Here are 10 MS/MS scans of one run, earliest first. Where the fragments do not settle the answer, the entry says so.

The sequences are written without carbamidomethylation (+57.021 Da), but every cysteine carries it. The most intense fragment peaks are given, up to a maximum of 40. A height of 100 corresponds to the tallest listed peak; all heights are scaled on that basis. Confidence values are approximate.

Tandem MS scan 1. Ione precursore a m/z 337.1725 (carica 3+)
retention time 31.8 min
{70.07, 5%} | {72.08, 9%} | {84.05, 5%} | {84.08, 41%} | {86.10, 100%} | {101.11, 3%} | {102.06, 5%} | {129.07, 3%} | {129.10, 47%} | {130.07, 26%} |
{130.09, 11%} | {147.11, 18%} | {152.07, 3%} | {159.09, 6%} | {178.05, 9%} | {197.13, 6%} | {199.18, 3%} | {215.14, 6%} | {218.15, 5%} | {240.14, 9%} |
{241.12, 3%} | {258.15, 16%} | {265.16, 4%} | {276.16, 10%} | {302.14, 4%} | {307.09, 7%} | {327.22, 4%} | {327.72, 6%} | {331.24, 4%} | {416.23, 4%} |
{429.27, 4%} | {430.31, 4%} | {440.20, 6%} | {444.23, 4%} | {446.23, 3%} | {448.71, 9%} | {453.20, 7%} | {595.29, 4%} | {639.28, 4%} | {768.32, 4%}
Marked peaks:
* 147.11 = y1
* 639.28 = y6
* 768.32 = y7
* 129.10 = y1-18
* 130.09 = y1-17
* 101.11 = a1
* 84.05 = immonium E-18
* 84.08 = immonium K-17
* 86.10 = immonium L/I
* 102.06 = immonium E
Likeliest peptide: KLEGCTSSK (highly likely)
Elemental formula: C40H72N12O16S | Precursor error: +4.6 ppm | Intensity explained: 55%

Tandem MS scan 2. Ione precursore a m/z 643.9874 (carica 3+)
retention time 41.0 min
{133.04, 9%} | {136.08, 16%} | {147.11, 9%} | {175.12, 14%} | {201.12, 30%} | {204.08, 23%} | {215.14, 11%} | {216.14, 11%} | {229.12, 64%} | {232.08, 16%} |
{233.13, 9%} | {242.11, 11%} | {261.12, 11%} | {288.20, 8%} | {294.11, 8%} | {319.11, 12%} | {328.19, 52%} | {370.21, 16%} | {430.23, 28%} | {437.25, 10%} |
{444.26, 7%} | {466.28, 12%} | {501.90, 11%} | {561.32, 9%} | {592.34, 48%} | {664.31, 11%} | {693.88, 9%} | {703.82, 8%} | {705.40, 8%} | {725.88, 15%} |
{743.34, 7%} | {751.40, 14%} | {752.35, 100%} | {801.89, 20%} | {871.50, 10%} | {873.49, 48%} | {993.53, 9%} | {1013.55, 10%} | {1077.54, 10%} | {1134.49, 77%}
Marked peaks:
* 175.12 = y1
* 288.20 = y2
* 664.31 = y5
* 1134.49 = y10
* 703.82 = y13^2
* 752.35 = y14^2
* 801.89 = y15^2
* 229.12 = b2
* 328.19 = b3
* 743.34 = y14-18^2
* 201.12 = a2
* 216.14 = internal-SK
* 242.11 = internal-PGS
* 370.21 = internal-PGSK
* 133.04 = immonium C(cam)
Likeliest peptide: DLVVPGSKPSGNDSCELR (highly likely)
Elemental formula: C79H132N24O30S | Precursor error: +7.3 ppm | Intensity explained: 54%
Likely interfering peptide: CASCPYLGM[Oxidation]PAFKPGEK (3+), giving y1 147.11, b2 232.08, b3 319.11, y4 430.23, y8 873.49, y10 1077.54

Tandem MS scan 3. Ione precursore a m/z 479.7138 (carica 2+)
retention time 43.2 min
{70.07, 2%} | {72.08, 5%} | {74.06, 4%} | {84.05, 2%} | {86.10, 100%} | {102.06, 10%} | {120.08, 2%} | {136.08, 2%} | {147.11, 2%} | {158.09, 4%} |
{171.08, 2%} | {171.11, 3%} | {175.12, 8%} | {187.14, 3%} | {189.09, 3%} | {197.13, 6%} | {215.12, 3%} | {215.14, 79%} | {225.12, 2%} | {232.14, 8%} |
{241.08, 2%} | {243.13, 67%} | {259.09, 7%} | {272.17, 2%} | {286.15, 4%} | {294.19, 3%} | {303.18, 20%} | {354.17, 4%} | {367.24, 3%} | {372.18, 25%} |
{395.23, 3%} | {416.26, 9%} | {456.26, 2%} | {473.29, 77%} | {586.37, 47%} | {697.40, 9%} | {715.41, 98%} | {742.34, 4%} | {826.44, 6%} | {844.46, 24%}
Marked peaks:
* 147.11 = y1
* 294.19 = y2
* 742.34 = y6
* 74.06 = a1
* 189.09 = a2
* 84.05 = immonium E-18
* 102.06 = immonium E
* 120.08 = immonium F
Likeliest peptide: TDGFDEFK (highly likely)
Elemental formula: C43H59N9O16 | Precursor error: +5.3 ppm | Intensity explained: 5%
Likely interfering peptide: LEELGLAGR (2+), giving y1 175.12, y2 232.14, b2 243.13, y3 303.18, b3 372.18, y4 416.26, y5 473.29, y6 586.37, y7 715.41, y8 844.46

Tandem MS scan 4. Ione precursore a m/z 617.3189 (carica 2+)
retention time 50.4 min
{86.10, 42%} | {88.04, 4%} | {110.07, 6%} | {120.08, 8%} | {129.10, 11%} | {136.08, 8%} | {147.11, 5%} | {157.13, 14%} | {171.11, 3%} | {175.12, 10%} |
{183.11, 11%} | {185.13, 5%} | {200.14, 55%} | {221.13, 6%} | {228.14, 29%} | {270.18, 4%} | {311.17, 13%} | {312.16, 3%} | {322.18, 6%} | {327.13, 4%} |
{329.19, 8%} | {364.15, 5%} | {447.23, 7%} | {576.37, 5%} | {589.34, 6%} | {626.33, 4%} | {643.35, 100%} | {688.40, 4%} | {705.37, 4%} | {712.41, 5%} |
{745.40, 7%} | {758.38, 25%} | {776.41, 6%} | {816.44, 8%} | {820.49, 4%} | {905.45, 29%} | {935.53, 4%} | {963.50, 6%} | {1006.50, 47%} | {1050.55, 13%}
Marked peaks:
* 175.12 = y1
* 447.23 = y4
* 643.35 = y6
* 322.18 = y6^2
* 758.38 = y7
* 905.45 = y8
* 1006.50 = y9
* 228.14 = b2
* 329.19 = b3
* 626.33 = y6-17
* 311.17 = b3-18
* 312.16 = b3-17
* 200.14 = a2
* 364.15 = internal-TFD
* 86.10 = immonium L/I
* 88.04 = immonium D
* 120.08 = immonium F
Likeliest peptide: NLTFDPVSANR (almost certain)
Elemental formula: C53H84N16O18 | Precursor error: +6.7 ppm | Intensity explained: 73%

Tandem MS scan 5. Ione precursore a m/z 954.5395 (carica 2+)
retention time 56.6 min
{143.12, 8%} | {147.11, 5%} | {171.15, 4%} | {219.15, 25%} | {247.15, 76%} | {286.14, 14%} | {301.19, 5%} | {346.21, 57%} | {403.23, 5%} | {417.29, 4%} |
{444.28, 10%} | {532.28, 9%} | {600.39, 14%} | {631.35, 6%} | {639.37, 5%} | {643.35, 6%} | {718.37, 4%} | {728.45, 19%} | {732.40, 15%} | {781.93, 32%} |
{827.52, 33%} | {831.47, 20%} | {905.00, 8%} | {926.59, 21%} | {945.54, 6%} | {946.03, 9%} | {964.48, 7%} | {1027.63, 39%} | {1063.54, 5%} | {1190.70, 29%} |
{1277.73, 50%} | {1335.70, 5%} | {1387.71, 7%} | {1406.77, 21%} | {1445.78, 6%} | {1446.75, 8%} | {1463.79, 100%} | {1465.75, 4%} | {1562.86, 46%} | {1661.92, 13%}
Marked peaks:
* 147.11 = y1
* 444.28 = y4
* 600.39 = y5
* 728.45 = y6
* 827.52 = y7
* 926.59 = y8
* 1027.63 = y9
* 1190.70 = y10
* 1277.73 = y11
* 639.37 = y11^2
* 1406.77 = y12
* 1463.79 = y13
* 732.40 = y13^2
* 1562.86 = y14
* 781.93 = y14^2
* 1661.92 = y15
* 831.47 = y15^2
* 905.00 = y16^2
* 247.15 = b2
* 346.21 = b3
* 631.35 = b6
* 1445.78 = y13-18
* 964.48 = b9-18
* 1063.54 = b10-18
* 219.15 = a2
* 286.14 = internal-VGE
Likeliest peptide: VFVVGESYTVVQRPSLK (almost certain)
Elemental formula: C88H142N22O25 | Precursor error: +6.7 ppm | Intensity explained: 89%

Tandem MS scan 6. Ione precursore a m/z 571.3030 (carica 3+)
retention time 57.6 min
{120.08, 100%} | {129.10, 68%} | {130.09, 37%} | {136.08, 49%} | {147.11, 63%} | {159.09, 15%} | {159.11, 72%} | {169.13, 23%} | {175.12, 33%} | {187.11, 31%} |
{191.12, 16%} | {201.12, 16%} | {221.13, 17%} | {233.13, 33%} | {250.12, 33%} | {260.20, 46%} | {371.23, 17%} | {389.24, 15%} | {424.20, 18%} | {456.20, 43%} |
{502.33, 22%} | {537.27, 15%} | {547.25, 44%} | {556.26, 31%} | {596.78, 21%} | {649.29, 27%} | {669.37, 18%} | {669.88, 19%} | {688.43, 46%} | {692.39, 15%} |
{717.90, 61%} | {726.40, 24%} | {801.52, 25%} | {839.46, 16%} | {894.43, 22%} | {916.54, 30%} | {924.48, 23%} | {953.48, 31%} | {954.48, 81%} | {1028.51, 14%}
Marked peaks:
* 147.11 = y1
* 260.20 = y2
* 389.24 = y3
* 502.33 = y4
* 688.43 = y6
* 801.52 = y7
* 916.54 = y8
* 726.40 = y12^2
* 649.29 = b5
* 456.20 = b7^2
* 556.26 = b9^2
* 129.10 = y1-18
* 130.09 = y1-17
* 371.23 = y3-18
* 547.25 = b9-18^2
* 596.78 = b10-18^2
* 233.13 = a2
* 159.11 = internal-SV-28
* 187.11 = internal-SV
* 201.12 = internal-LS
* 120.08 = immonium F
Likeliest peptide: M[Oxidation]LHNHFDLSVIELK (almost certain)
Elemental formula: C77H122N20O22S | Precursor error: +6.3 ppm | Intensity explained: 61%

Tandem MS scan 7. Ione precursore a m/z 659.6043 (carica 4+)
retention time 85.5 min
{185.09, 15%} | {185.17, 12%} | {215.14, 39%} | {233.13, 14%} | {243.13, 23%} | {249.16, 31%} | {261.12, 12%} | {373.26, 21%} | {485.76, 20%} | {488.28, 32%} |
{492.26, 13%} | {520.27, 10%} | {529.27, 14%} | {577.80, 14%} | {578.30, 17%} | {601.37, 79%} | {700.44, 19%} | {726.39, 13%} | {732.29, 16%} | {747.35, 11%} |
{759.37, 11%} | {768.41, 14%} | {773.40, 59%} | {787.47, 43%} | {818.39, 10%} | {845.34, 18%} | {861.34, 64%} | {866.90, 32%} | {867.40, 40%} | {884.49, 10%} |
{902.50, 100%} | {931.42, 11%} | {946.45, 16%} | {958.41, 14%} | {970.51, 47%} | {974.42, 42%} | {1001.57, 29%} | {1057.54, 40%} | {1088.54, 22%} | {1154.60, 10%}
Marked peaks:
* 529.27 = y5
* 773.40 = y7
* 1088.54 = y10
* 768.41 = b7
* 249.16 = a2
Likeliest peptide: YLPSHAVPDELVLIDSLPFTSHGK (about even)

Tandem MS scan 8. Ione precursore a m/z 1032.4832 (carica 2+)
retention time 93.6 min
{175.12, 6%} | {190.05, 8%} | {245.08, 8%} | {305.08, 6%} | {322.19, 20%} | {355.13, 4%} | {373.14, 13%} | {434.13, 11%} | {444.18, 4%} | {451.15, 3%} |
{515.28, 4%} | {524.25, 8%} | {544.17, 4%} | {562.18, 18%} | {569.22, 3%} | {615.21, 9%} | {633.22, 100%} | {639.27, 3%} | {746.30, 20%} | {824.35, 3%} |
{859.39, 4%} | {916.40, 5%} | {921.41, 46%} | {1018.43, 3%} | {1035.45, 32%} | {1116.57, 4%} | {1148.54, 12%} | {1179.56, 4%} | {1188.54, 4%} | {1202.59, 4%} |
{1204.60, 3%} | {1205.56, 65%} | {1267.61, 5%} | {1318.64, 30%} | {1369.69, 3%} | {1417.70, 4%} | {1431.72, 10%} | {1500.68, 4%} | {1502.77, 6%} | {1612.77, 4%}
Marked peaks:
* 175.12 = y1
* 322.19 = y2
* 524.25 = y4
* 639.27 = y5
* 824.35 = y7
* 921.41 = y8
* 1035.45 = y9
* 1148.54 = y10
* 1205.56 = y11
* 1318.64 = y12
* 1431.72 = y13
* 1502.77 = y14
* 190.05 = b1
* 305.08 = b2
* 434.13 = b3
* 562.18 = b4
* 633.22 = b5
* 746.30 = b6
* 859.39 = b7
* 916.40 = b8
* 1018.43 = y9-17
* 1188.54 = y11-17
* 544.17 = b4-18
* 569.22 = b5-64
* 615.21 = b5-18
* 245.08 = internal-DE
* 355.13 = internal-DEQ-18
* 373.14 = internal-DEQ
* 444.18 = internal-DEQA
Likeliest peptide: [Acetyl]-M[Oxidation]DEQALLGLNPNADSDFR (almost certain)
Elemental formula: C86H134N24O33S | Precursor error: +12.2 ppm | Intensity explained: 92%

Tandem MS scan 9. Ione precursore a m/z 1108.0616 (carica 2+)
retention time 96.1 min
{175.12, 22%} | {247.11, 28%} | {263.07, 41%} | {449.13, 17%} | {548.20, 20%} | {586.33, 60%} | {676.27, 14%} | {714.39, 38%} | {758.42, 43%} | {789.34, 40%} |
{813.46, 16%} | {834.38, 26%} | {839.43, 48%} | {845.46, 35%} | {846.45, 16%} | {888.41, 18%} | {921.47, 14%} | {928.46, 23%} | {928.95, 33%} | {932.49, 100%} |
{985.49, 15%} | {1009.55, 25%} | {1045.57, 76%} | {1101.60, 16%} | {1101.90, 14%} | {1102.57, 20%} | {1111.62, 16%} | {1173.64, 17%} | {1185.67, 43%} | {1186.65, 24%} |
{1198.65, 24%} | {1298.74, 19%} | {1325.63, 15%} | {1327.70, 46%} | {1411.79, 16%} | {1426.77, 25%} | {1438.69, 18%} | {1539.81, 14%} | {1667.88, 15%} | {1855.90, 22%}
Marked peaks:
* 839.43 = y7
* 1009.55 = y9
* 1855.90 = y16
* 928.46 = y16^2
* 247.11 = b2
* 928.95 = y16^2 iso1
Likeliest peptide: VM[Oxidation]LPGQCQYLGLPVADYFK (about even)

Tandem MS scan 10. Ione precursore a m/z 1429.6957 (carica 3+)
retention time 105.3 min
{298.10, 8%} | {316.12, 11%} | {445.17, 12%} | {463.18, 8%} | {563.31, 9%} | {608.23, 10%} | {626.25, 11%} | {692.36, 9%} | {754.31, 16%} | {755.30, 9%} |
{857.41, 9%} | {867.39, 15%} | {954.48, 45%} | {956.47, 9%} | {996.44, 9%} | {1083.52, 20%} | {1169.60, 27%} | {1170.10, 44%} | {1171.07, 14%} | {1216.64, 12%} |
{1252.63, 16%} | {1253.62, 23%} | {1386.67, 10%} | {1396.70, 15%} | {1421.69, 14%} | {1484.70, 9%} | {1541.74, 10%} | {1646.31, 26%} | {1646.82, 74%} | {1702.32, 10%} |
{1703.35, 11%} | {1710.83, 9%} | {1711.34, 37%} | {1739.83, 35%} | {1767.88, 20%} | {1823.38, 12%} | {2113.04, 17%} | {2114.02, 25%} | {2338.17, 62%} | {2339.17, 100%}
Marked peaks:
* 563.31 = y5
* 692.36 = y6
* 1396.70 = y12
* 1739.83 = y15
* 2113.04 = y18
* 2338.17 = y20
* 1169.60 = y20^2
* 1484.70 = y25^2
* 1646.31 = y28^2
* 1710.83 = y29^2
* 316.12 = b3
* 463.18 = b4
* 626.25 = b5
* 754.31 = b6
* 867.39 = b7
* 996.44 = b8
* 1702.32 = y29-17^2
* 298.10 = b3-18
* 445.17 = b4-18
* 608.23 = b5-18
* 1170.10 = y20^2 iso1
* 1646.82 = y28^2 iso1
* 2339.17 = y20 iso1
Likeliest peptide: EADFYQIEPLIQCLNDPKPLYPMDTFEEVVELSSTR (highly likely)
Elemental formula: C192H292N44O63S2 | Precursor error: +5.0 ppm | Intensity explained: 65%

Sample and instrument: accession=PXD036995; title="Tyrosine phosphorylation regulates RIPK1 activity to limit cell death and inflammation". The origin of the sample is Homo sapiens. The study asks how tyrosine phosphorylation of RIPK1 regulates TNF-induced cell death and inflammation. For the proteomics part, Flag-tagged human RIPK1 was overexpressed in HEK293T cells and immunoprecipitated to identify associated proteins, including candidate kinases, by LC-MS/MS of excised gel bands. Sample conditions: strain: HEK293T; material: cells; genotype: overexpression of Flag-tagged human RIPK1; treatment: anti-Flag pull-down of Flag-RIPK1; extract: anti-Flag immunoprecipitate, in-gel tryptic digest. The protein sample was treated with trypsin for digestion. Note that the data were acquired on Orbitrap Fusion with HCD fragmentation.